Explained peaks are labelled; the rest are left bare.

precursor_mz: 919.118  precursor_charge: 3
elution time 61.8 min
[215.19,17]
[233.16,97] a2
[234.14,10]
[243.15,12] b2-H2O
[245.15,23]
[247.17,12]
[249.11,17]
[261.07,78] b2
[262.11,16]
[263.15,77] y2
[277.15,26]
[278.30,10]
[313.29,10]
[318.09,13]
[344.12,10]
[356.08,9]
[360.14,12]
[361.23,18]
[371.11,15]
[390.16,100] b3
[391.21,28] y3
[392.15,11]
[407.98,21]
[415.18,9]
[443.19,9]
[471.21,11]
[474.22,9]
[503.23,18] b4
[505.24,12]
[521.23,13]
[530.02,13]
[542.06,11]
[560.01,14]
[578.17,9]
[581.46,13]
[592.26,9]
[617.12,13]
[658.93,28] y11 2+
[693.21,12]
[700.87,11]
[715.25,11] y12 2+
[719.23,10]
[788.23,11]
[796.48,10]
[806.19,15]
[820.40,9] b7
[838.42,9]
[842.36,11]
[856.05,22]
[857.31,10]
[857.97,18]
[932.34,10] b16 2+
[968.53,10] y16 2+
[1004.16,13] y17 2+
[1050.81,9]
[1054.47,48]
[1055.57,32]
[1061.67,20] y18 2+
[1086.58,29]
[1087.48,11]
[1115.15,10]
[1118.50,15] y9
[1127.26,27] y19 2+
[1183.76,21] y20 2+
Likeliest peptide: IFELMDAVDEYIPTPERDTEKPF (confidence 90%)
Mods: none | Chemical formula: C125H187N27O41S | Calculated mass: 2754.3098 Da | Bond coverage: 12 of 22 | Precursor neutral mass: 2754.332 Da | Cleavage: one end was not made by the enzyme | Order taken from the database: I1-F2, V8-Y11, P13-T14, P15-E16, R17-E20, P22-F23

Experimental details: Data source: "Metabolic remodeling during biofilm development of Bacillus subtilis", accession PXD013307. Source species: Bacillus subtilis subsp. subtilis NCIB 3610 = ATCC 6051 = DSM 10. The sample: strain: NCIB 3610; material: pellicle biofilm cells; time: 28 h. Digest: trypsin. For these spectra the fragmentation method was HCD. MS2 resolution: low (0.5 m/z tolerance).